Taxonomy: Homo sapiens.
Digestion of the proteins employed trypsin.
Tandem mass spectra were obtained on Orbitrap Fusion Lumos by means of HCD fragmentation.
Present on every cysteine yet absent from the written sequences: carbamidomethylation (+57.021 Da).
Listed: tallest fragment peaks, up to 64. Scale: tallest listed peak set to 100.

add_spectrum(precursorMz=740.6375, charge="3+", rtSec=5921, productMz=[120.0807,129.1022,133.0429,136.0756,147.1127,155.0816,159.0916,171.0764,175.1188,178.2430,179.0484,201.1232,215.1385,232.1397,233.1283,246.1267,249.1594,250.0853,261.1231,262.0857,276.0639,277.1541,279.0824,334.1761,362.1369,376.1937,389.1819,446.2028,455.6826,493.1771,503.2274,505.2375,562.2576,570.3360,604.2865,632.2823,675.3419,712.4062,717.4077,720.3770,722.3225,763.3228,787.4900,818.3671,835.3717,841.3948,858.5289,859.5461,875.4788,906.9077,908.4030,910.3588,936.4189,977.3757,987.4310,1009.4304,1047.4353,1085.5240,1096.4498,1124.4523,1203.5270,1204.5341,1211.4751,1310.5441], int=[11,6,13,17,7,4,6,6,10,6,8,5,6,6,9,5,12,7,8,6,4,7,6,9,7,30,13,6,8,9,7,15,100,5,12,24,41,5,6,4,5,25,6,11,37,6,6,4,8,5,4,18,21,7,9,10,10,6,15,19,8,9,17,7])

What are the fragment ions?
y1 = 175.1188 | y2 = 232.1397 | y4 = 376.1937 | y5 = 505.2375 | y6 = 562.2576 | y7 = 675.3419 | y8 = 835.3717 | y9 = 936.4189 | y10 = 1096.4498 | y11 = 1211.4751 | y12 = 1310.5441 | b2 = 261.1231 | b3 = 389.1819 | b4 = 446.2028 | b5 = 632.2823 | b6 = 763.3228 | b7 = 910.3588 | b8 = 1009.4304 | b9 = 1124.4523 | a2 = 233.1283 | a5 = 604.2865 | internal CT = 262.0857 | internal DC = 276.0639 | internal MM[Oxidation] = 279.0824 | internal M[Oxidation]VD = 362.1369 | internal MM[Oxidation]VD = 493.1771 | imm. C(cam) = 133.0429 | imm. Y = 136.0756 | imm. W = 159.0916

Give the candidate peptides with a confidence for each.
PYQGWMM[Oxidation]VDCTCLGEGSGR
Assignment confidence: 98%